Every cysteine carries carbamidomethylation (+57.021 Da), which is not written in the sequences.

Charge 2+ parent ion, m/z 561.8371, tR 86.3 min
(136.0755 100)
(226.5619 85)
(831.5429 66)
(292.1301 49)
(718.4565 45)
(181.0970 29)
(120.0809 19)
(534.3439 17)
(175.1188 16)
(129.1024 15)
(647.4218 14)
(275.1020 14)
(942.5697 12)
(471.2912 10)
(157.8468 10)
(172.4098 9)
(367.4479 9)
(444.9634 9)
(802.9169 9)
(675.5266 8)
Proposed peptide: YQIAIFLVR, 0.99
Formula: C55H87N13O12
Theoretical neutral mass: 1121.6597 Da
Cleavages seen: 5 of 8
Peak assignments:
ion	m/z
y_1	175.1188
y_4	534.3439
y_5	647.4218
y_6	718.4565
y_7	831.5429
b_2	292.1301
y_8-NH3	942.5697
b_2-NH3	275.1020
immonium F	120.0809
immonium Y	136.0755

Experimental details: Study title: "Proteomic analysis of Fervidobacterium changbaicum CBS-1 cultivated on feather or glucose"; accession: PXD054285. Sample: Fervidobacterium changbaicum. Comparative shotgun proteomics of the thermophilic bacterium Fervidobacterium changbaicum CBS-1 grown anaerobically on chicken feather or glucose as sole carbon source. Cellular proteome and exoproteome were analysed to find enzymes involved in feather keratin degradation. Recorded for this sample: strain: CBS-1; genome: CP026721. Cleaved with trypsin. Measured on Orbitrap Exploris 480.